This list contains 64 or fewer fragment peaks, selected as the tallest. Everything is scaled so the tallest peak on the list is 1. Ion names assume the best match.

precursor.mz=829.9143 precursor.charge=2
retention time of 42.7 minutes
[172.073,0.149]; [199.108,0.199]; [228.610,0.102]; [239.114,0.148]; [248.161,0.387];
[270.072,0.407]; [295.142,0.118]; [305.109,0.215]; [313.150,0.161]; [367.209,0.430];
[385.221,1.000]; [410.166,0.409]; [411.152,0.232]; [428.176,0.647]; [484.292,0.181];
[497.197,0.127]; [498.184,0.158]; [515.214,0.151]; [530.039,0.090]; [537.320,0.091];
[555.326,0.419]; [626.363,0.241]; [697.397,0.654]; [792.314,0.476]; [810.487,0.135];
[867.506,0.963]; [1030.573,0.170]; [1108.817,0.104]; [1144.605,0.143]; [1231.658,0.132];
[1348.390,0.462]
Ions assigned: 248.161 y2, 385.221 y3, 484.292 y4, 555.326 y5, 626.363 y6, 697.397 y7, 810.487 y8, 867.506 y9, 1030.573 y10, 1144.605 y11, 1231.658 y12, 199.108 b2, 313.150 b3, 428.176 b4, 515.214 b5, 792.314 b7, 367.209 y3-H2O, 537.320 y5-H2O, 295.142 b3-H2O, 410.166 b4-H2O, 411.152 b4-NH3, 497.197 b5-H2O, 498.184 b5-NH3, 172.073 internal GN, 239.114 internal HT
Possible peptides:
  [+27.9949]-LGNDSNYGLAAAVHTK (85%)
Mods: formylation on the N-terminus; Molecular formula: C71H111N21O25; Calculated monoisotopic mass: 1657.8060 Da; Precursor mass error: +4.8 ppm; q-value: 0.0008; Species: Sordaria macrospora; Residues whose order the peaks leave open: L1-G2, T15-K16

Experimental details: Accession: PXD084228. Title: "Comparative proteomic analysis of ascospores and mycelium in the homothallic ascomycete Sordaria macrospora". Organism: Sordaria macrospora. Experimental condition: genotype: wild type; medium: SWG medium. Protease: trypsin. Spectra from Q Exactive HF, fragmentation method HCD.